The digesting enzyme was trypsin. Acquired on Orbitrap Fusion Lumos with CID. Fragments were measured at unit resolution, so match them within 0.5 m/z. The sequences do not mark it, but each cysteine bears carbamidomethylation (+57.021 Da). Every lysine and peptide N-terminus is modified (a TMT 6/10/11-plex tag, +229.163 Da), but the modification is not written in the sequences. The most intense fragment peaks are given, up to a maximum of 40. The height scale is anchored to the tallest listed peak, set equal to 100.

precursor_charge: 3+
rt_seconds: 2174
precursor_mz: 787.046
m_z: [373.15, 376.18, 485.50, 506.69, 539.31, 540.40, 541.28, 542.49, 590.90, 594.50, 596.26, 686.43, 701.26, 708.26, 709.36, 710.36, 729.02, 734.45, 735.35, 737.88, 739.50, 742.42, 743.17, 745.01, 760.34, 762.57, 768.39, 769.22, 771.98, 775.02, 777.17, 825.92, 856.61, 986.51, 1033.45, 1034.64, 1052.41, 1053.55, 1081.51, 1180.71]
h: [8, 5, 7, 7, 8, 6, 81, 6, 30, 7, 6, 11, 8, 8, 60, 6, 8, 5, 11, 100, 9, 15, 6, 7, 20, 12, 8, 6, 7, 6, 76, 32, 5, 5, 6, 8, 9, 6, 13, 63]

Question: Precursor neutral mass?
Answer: With 1.00728 as the proton mass, (m/z − 1.00728) × 3 = 2358.116 Da.

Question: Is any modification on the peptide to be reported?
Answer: Yes, the peptide carries phosphorylation on S8.

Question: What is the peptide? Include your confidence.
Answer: GGLHDFRS[Phospho]PPPGMGLNQNR
Chance of being right: 99%

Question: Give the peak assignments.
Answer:
| m/z | ion |
|---|---|
| 541.28 | b8-H3PO4 2+ |
| 777.17 | y14-H3PO4 2+ |
| 1180.71 | y11 |
| 709.36 | b5 |
| 825.92 | y14 2+ |
| 590.90 | y11 2+ |
| 1081.51 | b8-H3PO4 |
| 729.02 | b18 3+ |
| 701.26 | y6 |
| 506.69 | b7 2+ |
| 594.50 | b4 |
| 710.36 | b5 iso1 |
| 856.61 | b6 |
| 986.51 | y9 |